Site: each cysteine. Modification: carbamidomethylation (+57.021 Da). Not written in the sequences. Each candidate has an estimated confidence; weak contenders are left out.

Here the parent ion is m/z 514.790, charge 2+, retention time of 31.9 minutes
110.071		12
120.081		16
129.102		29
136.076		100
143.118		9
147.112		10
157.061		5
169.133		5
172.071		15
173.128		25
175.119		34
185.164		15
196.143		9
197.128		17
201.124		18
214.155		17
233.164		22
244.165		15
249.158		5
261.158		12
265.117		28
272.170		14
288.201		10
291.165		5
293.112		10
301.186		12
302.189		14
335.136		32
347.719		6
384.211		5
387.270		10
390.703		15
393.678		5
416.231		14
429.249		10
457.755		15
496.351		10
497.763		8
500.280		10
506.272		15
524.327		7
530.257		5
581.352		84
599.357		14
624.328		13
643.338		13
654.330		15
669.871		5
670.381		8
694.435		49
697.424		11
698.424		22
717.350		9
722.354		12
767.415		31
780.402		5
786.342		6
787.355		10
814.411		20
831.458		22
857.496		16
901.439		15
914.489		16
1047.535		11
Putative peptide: NGYLGHVIR 0.90
Modified residues: none
Calculated mass: 1027.5563 Da
Explained intensity: 39%
Backbone bonds with an ion: 8 of 8
From protein: Protein sel-1 homolog 3 (SEL1L3, Q68CR1)
Location: 871-879
Species: Homo sapiens
Observed mass: 1027.565 Da
Order taken from the database: none
Marked peaks:
136.076,imm(Y)
581.352,y5
694.435,y6
175.119,y1
335.136,b3
857.496,y7
457.755,y8++
172.071,b2
506.272,parent-NH3++
110.071,imm(H)
288.201,y2
429.249,y7++
387.270,y3
524.327,y4
347.719,y6++

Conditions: Sampled organism(s): Homo sapiens. Peptides were generated by digestion with trypsin. Peptides were fragmented with HCD.